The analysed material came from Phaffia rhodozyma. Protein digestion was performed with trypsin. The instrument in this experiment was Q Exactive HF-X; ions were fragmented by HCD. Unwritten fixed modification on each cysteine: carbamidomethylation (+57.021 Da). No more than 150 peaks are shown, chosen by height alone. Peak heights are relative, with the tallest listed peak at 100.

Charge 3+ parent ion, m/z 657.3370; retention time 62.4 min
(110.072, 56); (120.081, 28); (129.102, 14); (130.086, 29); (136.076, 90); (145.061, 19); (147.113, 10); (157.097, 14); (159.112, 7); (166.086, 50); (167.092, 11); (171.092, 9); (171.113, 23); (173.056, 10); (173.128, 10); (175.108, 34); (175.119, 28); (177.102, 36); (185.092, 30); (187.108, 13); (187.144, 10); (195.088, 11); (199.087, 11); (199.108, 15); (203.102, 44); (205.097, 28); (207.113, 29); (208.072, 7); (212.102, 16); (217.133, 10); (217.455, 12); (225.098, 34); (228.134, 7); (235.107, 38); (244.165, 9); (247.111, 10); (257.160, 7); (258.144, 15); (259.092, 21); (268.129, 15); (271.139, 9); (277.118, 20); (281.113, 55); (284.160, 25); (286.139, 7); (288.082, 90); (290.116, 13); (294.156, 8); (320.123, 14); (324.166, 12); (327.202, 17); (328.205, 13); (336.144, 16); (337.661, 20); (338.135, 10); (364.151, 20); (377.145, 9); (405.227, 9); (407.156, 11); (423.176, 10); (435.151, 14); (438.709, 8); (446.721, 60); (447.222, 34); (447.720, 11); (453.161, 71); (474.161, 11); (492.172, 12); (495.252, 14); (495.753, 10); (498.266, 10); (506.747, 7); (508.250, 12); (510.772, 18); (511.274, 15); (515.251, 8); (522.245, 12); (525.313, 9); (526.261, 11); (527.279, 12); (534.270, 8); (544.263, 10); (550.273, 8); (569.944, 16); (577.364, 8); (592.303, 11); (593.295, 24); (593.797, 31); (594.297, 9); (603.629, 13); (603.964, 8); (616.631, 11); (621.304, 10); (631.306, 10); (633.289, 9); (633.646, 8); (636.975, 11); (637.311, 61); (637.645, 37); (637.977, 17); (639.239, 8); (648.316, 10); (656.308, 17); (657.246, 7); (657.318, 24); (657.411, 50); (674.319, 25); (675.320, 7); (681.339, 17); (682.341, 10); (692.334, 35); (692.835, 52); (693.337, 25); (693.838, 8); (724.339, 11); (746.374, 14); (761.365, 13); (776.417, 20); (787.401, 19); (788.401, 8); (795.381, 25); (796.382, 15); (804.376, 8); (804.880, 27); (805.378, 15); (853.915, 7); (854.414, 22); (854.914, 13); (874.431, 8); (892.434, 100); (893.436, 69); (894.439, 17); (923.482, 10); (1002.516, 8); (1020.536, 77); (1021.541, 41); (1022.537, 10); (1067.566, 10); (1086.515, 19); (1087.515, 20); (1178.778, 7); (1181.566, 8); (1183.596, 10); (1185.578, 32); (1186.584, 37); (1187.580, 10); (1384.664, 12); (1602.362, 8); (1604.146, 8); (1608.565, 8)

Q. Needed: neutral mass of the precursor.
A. 1968.989 Da, which is the difference m/z − 1.00728 multiplied by 3.

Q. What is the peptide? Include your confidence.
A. TPSVAAM(+15.99)IYPFGGHHIQK
Conf.: very strong

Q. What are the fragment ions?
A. 147.113 [y1], 525.313 [y4], 776.417 [y7], 923.482 [y8], 1020.536 [y9], 510.772 [y9++], 1183.596 [y10], 592.303 [y10++], 199.108 [b2], 286.139 [b3], 527.279 [b6], 674.319 [b7], 787.401 [b8], 129.102 [y1-H2O], 130.086 [y1-NH3], 257.160 [y2-H2O], 268.129 [b3-H2O], 171.113 [a2], 258.144 [a3], 284.160 [PSV internal], 290.116 [AAM(+15.99) internal], 633.289 [PFGGHH internal], 110.072 [immonium H], 120.081 [immonium F], 136.076 [immonium Y], 511.274 [y9++ M+1], 675.320 [b7 M+1], 788.401 [b8 M+1], 1021.541 [y9 M+1], 1022.537 [y9 M+2]